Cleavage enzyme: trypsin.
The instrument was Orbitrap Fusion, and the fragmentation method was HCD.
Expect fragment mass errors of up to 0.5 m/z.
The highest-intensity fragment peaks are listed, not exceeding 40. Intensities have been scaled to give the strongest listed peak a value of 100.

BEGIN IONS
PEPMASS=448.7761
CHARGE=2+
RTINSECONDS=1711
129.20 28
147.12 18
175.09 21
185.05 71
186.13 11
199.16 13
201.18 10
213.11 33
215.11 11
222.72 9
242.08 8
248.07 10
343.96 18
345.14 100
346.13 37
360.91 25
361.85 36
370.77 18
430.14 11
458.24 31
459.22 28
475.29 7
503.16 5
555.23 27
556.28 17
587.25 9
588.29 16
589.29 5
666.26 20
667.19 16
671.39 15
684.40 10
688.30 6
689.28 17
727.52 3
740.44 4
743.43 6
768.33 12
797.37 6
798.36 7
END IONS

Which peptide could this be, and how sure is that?
VLEPLPTK, probability 99%

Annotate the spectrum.
147.12 (y1), 248.07 (y2), 345.14 (y3), 458.24 (y4), 555.23 (y5), 684.40 (y6), 797.37 (y7), 213.11 (b2), 185.05 (a2)